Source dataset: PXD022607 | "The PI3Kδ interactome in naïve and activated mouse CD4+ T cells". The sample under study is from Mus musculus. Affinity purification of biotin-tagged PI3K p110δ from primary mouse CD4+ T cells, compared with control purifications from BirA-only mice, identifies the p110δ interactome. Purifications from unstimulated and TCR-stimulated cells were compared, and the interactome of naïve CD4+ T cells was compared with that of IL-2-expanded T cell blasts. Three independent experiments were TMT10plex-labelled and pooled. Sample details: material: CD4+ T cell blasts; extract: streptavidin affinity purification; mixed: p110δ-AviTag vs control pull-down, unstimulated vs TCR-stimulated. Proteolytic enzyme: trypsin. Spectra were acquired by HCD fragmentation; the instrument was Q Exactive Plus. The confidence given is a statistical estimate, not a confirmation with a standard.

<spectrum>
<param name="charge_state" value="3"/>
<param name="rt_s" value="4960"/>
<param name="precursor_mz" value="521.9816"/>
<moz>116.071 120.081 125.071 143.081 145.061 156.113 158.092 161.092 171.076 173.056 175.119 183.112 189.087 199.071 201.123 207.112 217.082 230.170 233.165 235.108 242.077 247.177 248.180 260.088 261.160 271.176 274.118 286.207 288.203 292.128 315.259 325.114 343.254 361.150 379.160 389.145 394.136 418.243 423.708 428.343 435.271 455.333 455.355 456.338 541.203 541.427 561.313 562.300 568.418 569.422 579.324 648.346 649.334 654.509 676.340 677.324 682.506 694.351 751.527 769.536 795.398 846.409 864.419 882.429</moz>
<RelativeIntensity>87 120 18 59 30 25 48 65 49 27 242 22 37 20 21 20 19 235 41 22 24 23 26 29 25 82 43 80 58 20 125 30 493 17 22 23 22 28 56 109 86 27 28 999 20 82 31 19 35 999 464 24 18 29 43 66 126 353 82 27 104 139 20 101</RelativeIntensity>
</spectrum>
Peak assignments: 175.119: y1 | 288.203: y2 | 435.271: y3 | 579.324: y5 | 694.351: y6 | 795.398: y7 | 882.429: y8 | 343.254: b1 | 456.338: b2 | 569.422: b3 | 682.506: b4 | 769.536: b5 | 158.092: y1-NH3 | 271.176: y2-NH3 | 418.243: y3-NH3 | 561.313: y5-H2O | 562.300: y5-NH3 | 676.340: y6-H2O | 677.324: y6-NH3 | 864.419: y8-H2O | 751.527: b5-H2O | 315.259: a1 | 428.343: a2 | 541.427: a3 | 654.509: a4 | 145.061: int GS | 161.092: int ST-CO | 171.076: int ST-H2O | 173.056: int N[+0.9840]G | 183.112: int IS-H2O | 189.087: int ST | 199.071: int TN[+0.9840]-H2O | 201.123: int IS | 207.112: int SF-CO | 217.082: int TN[+0.9840] | 233.165: int FI-CO | 235.108: int SF | 242.077: int N[+0.9840]GS-H2O | 260.088: int N[+0.9840]GS | 261.160: int FI | 274.118: int GSF-H2O | 292.128: int GSF | 120.081: imm F | 230.170: tag ion
Putative IDs:
1. [+229.1629]-LILISTN[+0.9840]GSFIR (prob. 99%)
PTMs: a TMT 6/10/11-plex tag on the N-terminus and deamidation on N7; Formula: C69[13C]4H123N16[15N]O20; Share of listed intensity explained: 88%; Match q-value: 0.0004; Species: Mus musculus; Neutral mass: 1562.923 Da